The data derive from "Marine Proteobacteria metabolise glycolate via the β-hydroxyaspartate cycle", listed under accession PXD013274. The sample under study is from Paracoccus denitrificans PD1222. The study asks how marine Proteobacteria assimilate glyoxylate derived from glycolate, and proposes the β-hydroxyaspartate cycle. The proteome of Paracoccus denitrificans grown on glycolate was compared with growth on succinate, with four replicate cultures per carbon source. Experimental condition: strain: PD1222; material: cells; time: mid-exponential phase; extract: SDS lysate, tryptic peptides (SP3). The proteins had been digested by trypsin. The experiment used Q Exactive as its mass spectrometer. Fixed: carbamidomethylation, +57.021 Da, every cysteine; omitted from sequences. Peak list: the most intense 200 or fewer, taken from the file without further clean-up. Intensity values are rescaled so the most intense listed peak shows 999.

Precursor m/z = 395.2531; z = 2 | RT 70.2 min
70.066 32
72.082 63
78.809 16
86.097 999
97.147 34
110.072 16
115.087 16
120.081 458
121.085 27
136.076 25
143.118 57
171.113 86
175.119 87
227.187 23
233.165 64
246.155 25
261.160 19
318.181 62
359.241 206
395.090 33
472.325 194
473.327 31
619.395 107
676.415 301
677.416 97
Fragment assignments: [(175.119, "y1 +R"), (246.155, "y2 +A"), (359.241, "y3 +I"), (472.325, "y4 +L"), (619.395, "y5 +F"), (676.415, "y6 +G"), (171.113, "b2 +LG"), (318.181, "b3 +F"), (143.118, "a2"), (233.165, "FL-CO internal"), (261.160, "FL internal"), (86.097, "Imm-L/I"), (120.081, "Imm-F"), (121.085, "Imm-F isotope"), (473.327, "y4 isotope"), (677.416, "y6 isotope")]
Rank 1: LGFLIAR
ID confidence: 0.99
Formula: C38H64N10O8
Monoisotopic mass: 788.4909 Da
Share of listed intensity explained: 92%
Bond coverage: 6 of 6
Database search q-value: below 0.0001
Species: Paracoccus denitrificans
Neutral mass: 788.492 Da
Order taken from the database: none